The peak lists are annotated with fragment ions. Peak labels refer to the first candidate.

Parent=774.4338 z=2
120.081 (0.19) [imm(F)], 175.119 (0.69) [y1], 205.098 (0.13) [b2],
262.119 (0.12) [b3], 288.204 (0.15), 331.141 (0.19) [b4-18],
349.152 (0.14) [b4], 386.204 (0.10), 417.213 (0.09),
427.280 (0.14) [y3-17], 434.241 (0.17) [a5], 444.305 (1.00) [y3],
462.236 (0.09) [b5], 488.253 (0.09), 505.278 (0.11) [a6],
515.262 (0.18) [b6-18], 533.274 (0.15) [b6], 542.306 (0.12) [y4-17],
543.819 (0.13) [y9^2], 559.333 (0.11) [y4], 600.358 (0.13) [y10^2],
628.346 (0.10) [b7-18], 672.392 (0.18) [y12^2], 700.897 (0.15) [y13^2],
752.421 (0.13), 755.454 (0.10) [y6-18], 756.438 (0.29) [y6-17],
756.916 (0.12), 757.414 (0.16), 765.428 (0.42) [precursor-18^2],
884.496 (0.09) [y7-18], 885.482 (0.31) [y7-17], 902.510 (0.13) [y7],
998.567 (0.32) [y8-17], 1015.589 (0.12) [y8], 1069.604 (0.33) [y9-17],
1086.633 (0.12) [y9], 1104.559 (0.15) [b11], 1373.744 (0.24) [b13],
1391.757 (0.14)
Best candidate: FGGSLALETLDLRR, secure, 99%
Calculated monoisotopic mass: 1546.8467 Da
Precursor mass error: +4.1 ppm
Intensity explained: 87%
Backbone bonds with an ion: 10 of 13
Source protein: Transforming growth factor beta activator LRRC33 (NRROS, Q86YC3)
Residues: 554-567
Observed mass: 1546.853 Da
Order not shown by the fragments: E8-L10, L12-R13

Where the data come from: In terms of species, the sample is from Homo sapiens. Enzyme: trypsin. Ions fragmented via HCD.